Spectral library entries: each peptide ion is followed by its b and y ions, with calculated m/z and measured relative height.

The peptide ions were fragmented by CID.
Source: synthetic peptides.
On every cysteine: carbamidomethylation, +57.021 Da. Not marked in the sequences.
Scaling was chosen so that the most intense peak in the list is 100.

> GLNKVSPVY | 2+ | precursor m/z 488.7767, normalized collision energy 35
171.113: 6 b_2
182.081: 41 y_1
207.129: 1 b_4++
256.663: 1 b_5++
281.150: 3 y_2
285.156: 2 b_3
300.179: 1 b_6++
348.706: 10 b_7++
378.202: 39 y_3
398.240: 15 b_8++
403.724: 2 y_7++
413.251: 11 b_4
460.266: 1 y_8++
465.234: 30 y_4
512.319: 23 b_5
564.303: 9 y_5
599.351: 43 b_6
692.398: 5 y_6
696.404: 5 b_7
795.472: 100 b_8
806.441: 32 y_7

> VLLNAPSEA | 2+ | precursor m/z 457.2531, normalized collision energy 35
213.160: 77 b_2
219.098: 17 y_2
306.130: 1 y_3
326.244: 14 b_3
403.182: 100 y_4
440.287: 21 b_4
474.219: 12 y_5
511.324: 56 b_5
588.262: 6 y_6
608.377: 3 b_6
695.409: 6 b_7
814.430: 1 y_8
824.451: 19 b_8

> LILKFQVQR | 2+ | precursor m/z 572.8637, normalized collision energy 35
175.119: 4 y_1
227.175: 16 b_2
234.681: 1 b_4++
303.178: 4 y_2
308.215: 1 b_5++
339.190: 1 y_5++
340.259: 7 b_3
372.244: 2 b_6++
402.246: 6 y_3
403.238: 17 y_6++
421.779: 1 b_7++
459.780: 82 y_7++
468.354: 3 b_4
485.808: 2 b_8++
516.322: 14 y_8++
530.305: 28 y_4
615.423: 8 b_5
677.373: 100 y_5
743.481: 3 b_6
805.468: 31 y_6
842.550: 4 b_7
918.552: 30 y_7
970.608: 5 b_8
1031.636: 1 y_8

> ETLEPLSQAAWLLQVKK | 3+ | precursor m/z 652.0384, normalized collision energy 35
231.098: 3 b_2
275.208: 1 y_2
308.213: 44 y_5++
344.182: 3 b_3
374.276: 1 y_3
457.795: 2 y_7++
473.224: 8 b_4
493.313: 1 y_8++
502.335: 1 y_4
528.832: 3 y_9++
592.861: 8 y_10++
615.419: 2 y_5
683.361: 1 b_6
692.919: 13 y_12++
728.503: 1 y_6
770.393: 1 b_7
805.967: 100 y_14++
862.509: 76 y_15++
898.452: 1 b_8
904.501: 1 b_16++
913.033: 3 y_16++
914.582: 1 y_7
969.489: 1 b_9
985.619: 1 y_8
1040.526: 1 b_10
1056.656: 1 y_9
1184.715: 1 y_10
1226.605: 1 b_11
1271.747: 1 y_11
1339.689: 1 b_12
1384.831: 1 y_12
1580.832: 1 b_14

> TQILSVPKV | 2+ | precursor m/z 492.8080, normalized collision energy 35
230.114: 71 b_2
246.181: 5 y_2
265.171: 1 y_5++
343.198: 85 b_3
343.234: 85 y_3
378.255: 4 y_7++
434.269: 50 b_8++
442.284: 25 y_8++
442.302: 25 y_4
456.282: 25 b_4
529.334: 36 y_5
543.314: 8 b_5
642.382: 64 b_6
642.419: 64 y_6
739.435: 2 b_7
755.503: 100 y_7
867.530: 5 b_8

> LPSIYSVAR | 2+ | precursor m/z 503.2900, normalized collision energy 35
175.119: 1 y_1
211.144: 8 b_2
246.156: 2 y_2
298.164: 7 y_5++
298.176: 7 b_3
345.224: 3 y_3
354.706: 1 y_6++
398.222: 1 y_7++
411.260: 6 b_4
432.257: 11 y_4
446.748: 100 y_8++
574.324: 2 b_5
595.320: 39 y_5
661.356: 1 b_6
708.404: 9 y_6
760.424: 1 b_7
795.436: 34 y_7
831.461: 1 b_8
892.489: 6 y_8